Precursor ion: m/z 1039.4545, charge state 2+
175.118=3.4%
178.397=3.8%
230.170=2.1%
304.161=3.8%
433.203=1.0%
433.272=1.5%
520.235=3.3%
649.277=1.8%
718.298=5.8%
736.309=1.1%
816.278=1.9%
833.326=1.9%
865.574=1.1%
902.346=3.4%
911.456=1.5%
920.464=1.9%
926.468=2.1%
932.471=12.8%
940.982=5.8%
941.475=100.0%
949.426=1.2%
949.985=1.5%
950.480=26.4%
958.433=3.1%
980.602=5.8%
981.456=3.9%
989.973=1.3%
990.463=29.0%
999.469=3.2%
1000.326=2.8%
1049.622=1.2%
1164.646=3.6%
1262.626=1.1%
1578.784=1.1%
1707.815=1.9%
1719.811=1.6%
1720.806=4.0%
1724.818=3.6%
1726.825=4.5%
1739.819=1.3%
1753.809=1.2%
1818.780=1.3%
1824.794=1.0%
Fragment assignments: 175.12 y1 +R, 304.16 y2 +E, 433.20 y3 +E, 520.24 y4 +S, 649.28 y5 +E, 816.28 y6 +S(+79.97), 433.27 b1 +(+304.21)-Q, 865.57 b2 +K(+304.21), 980.60 b3 +D, 1262.63 b5 +S(+79.97)D, 718.30 y6-98, 833.33 y7-98, 1000.33 y8-98, 1049.62 b4-98, 1164.65 b5-98, 990.46 parent-98^2
Rank 1: (+304.21)-QK(+304.21)DS(+79.97)DS(+79.97)ESEER 0.99
Modifications: a TMTpro tag on the N-terminus, a TMTpro tag on K2, phosphorylation on S4 and phosphorylation on S6
Cleavages seen: 9 of 10
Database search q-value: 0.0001
From protein: Protein IWS1 homolog (IWS1, Q96ST2)
Taxon: Homo sapiens
Observed mass: 2076.894 Da
Order not shown by the fragments: S4-D5

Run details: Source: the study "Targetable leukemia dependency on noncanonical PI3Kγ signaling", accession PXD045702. This one is from Homo sapiens. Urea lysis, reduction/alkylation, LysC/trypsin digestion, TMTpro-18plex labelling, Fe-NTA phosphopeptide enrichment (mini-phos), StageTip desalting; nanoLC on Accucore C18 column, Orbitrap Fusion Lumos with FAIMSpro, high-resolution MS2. Conditions of this sample: extract: phosphopeptide enrichment (Fe-NTA). Protein cleavage by trypsin. Fragmentation: HCD; instrument: Orbitrap Fusion Lumos.